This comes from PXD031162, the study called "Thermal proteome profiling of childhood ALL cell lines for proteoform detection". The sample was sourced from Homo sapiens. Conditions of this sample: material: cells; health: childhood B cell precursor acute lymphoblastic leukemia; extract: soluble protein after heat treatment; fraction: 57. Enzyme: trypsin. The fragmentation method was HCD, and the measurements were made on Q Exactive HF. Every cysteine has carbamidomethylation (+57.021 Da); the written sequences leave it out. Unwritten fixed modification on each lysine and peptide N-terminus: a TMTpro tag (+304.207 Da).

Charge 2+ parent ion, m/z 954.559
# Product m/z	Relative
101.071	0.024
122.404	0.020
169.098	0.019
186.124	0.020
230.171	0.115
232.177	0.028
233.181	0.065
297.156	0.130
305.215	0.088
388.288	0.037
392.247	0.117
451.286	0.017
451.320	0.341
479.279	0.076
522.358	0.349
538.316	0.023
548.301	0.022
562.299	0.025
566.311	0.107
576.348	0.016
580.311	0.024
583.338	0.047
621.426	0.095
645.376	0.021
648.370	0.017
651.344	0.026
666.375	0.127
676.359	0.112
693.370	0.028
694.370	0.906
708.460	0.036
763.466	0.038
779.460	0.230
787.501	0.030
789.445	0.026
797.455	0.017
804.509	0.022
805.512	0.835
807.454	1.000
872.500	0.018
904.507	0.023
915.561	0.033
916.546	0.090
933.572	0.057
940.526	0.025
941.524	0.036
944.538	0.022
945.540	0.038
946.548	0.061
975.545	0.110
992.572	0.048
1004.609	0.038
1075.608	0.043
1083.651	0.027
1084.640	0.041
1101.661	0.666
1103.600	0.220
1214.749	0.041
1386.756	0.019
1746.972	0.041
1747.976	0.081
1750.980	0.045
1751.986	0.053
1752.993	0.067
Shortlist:
* SSSQIPAQPSVAK, probability 0.99
Modified residues: only the fixed ones | Matched intensity: 85% | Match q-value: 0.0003 | Source protein: Protein PRRC2C (PRRC2C, Q9Y520) | Location: 375-387 | Species: Homo sapiens
Assignments: b5 = 807.454, b4 = 694.370, y5 = 805.512, y8 = 1101.661, y2 = 522.358, y1 = 451.320, a5 = 779.460, b8 = 1103.600, internal PAQ = 297.156, a4 = 666.375, b1 = 392.247, b4-H2O = 676.359, b7 = 975.545, b3 = 566.311, y3 = 621.426, y6-NH3 = 916.546, cleaved tag = 305.215, b2 = 479.279, y6 = 933.572, a8 = 1075.608, y9 = 1214.749, y8-NH3 = 1084.640, y7 = 1004.609, y4 = 708.460, y6-H2O = 915.561, y5-H2O = 787.501, y8-H2O = 1083.651, b5-H2O = 789.445, imm. Q = 101.071, internal PAQPSV = 580.311, a3 = 538.316, b6 = 904.507, b3-H2O = 548.301, b11 = 1386.756, internal PA = 169.098, a2 = 451.286